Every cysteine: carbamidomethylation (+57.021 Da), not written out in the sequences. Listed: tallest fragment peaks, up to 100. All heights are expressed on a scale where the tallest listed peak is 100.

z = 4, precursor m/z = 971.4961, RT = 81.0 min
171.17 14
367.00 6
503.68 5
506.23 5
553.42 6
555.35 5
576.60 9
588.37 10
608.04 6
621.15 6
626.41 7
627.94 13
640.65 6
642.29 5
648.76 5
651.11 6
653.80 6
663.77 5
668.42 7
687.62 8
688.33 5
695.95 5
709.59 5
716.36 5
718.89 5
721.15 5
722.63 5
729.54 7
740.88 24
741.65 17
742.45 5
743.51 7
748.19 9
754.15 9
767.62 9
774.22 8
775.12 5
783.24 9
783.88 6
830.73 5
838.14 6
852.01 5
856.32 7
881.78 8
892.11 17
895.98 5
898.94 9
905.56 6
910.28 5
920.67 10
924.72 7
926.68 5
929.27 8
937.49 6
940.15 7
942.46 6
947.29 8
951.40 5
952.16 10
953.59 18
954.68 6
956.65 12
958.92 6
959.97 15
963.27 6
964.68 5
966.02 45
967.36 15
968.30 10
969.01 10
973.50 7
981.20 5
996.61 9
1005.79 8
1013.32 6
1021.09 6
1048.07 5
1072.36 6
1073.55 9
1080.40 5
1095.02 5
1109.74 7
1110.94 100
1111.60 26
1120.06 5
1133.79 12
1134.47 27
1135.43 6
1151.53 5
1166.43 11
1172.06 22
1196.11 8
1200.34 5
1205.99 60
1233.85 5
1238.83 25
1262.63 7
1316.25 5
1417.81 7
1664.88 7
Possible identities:
* VAVTLANGERQDYFVPLAVEEGREDETLLDHAVAR [high]
Mods: none
Molecular formula: C169H268N48O57
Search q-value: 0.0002
Protein: Maltokinase (treS, A0A1S1P8L9)
Protein positions: 629-663
Observed mass: 3881.955 Da
Order taken from the database: V1-A2, V3-A6, N7-D12, P16-L17, A18-L29, H31-R35
Peak labels: b2 at 171.17, y5 at 553.42, b6 at 555.35, b12++ at 627.94, y6 at 668.42, y20+++ at 740.88, b14++ at 783.24, y16++ or b25+++ at 920.67, b17++ at 937.49, precursor-H2O++++ at 967.36, y18-H2O++ at 996.61, y18++ at 1005.79, y20++ or b30+++ at 1110.94, a11 at 1111.60, y22++ at 1233.85, b13 at 1417.81, y29++ at 1664.88

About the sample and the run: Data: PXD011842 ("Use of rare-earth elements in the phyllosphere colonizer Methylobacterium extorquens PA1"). Sampled organism(s): Methylorubrum extorquens PA1. The proteins were cleaved with trypsin. Spectra were acquired by HCD fragmentation; the instrument was Orbitrap Fusion. Fragment tolerance: 0.5 m/z.